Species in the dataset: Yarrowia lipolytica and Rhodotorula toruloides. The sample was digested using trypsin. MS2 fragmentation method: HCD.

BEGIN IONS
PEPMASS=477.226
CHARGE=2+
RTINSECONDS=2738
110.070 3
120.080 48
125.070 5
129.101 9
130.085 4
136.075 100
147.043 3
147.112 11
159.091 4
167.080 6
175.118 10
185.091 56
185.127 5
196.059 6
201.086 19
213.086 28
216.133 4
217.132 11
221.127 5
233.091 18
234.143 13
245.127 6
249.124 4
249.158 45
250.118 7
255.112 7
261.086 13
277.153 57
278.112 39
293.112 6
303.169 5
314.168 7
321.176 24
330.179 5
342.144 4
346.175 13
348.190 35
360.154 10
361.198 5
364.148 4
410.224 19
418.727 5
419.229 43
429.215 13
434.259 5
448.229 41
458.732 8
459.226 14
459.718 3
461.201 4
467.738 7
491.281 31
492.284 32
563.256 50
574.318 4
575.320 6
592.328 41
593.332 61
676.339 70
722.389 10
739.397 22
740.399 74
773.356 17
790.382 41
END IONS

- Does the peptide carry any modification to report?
  None to report.

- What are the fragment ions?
  imm. Y = 136.08, imm. W = 159.09, y1 = 175.12, a2 = 250.12, b2-NH3 = 261.09, b2 = 278.11, y2 = 361.20, y3 = 448.23, y4 = 563.26, y5 = 676.34, y6-NH3 = 773.36, y6 = 790.38

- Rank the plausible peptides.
  YNIDSWR
Estimated probability: 99%
Next best: -

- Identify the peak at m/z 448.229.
  The ion observed at m/z 448.229 is y3. It represents the last 3 residues (SWR), charge 1+.